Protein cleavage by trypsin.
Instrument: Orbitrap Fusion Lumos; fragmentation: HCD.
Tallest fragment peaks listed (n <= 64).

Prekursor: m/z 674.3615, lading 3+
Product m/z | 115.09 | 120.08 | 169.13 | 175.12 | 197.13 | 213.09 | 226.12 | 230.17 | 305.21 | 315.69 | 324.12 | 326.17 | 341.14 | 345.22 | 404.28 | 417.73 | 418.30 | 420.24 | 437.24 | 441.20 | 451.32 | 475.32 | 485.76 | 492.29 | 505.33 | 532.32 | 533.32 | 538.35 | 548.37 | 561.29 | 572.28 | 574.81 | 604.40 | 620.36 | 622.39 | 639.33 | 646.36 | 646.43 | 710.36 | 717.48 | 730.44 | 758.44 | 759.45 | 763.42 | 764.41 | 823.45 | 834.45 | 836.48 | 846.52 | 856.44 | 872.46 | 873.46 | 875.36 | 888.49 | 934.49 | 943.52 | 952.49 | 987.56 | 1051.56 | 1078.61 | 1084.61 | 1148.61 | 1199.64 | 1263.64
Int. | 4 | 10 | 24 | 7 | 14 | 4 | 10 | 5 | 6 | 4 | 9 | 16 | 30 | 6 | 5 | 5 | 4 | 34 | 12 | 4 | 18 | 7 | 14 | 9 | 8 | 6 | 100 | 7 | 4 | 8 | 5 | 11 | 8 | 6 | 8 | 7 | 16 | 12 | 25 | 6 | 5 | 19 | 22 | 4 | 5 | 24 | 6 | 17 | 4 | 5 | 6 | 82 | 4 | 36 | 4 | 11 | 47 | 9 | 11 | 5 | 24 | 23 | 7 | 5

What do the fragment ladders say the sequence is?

From precursor m/z 674.3615 and charge 3+, the neutral mass comes to 2020.063 Da.

Beginning at water plus a proton (19.018), read the y ions from the C-terminus:
y1 175.12: +156.10 = R
y3 345.22: +170.10 = a gap consistent with A + V, or G + L/I
y4 492.29: +147.07 = F
y5 639.33: +147.04 = M(+15.99)
y6 710.36: +71.03 = A
y7 823.45: +113.09 = L/I
y8 952.49: +129.04 = E
y9 1051.56: +99.07 = V
y10 1148.61: +97.05 = P
y11 1263.64: +115.03 = D
How far from the last y ion to MH+? 757.43 = a gap of unknown composition

b series, reading in from the N-terminus, initial value a proton (1.007):
b1 420.24: +419.23 = D with the terminal +304.21
b2 533.32: +113.08 = L/I
b4 758.44: +225.12 = a gap consistent with P + Q
b5 873.46: +115.02 = D

The steps fix [TMTpro]-DL<gap 225.12>DPVELAM[Oxidation]F<gap 170.10>R, where a mass stands for residues that they leave open. I and L are not distinguished.

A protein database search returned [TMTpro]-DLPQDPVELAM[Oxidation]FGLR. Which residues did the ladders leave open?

Gap 225.12 -> PQ (225.111)
Gap 170.10 -> GL (170.106)
The whole peptide comes to 2020.062 Da, against 2020.063 measured.

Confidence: near certain
Identified fragments: 533.32 = b2 | 873.46 = b5 | 952.49 = y8 | 888.49 = y8-CH4SO | 420.24 = b1 | 341.14 = internal-PQD | 710.36 = y6 | 1084.61 = y10-CH4SO | 169.13 = internal-PV-CO | 823.45 = y7 | 1148.61 = y10 | 759.45 = y7-CH4SO | 758.44 = b4 | 646.36 = y6-CH4SO | 326.17 = internal-PVE | 197.13 = internal-PV | 574.81 = y10++ | 1051.56 = y9 | 226.12 = internal-PQ | 120.08 = imm. F | 987.56 = y9-CH4SO | 492.29 = y4 | 505.33 = a2 | 639.33 = y5 | 175.12 = y1 | 1199.64 = y11-CH4SO | 345.22 = y3 | 305.21 = intact tag | 856.44 = b5-NH3 | 730.44 = a4 | 1263.64 = y11 | 441.20 = internal-DPVE | 934.49 = y8-H2O | 213.09 = internal-DP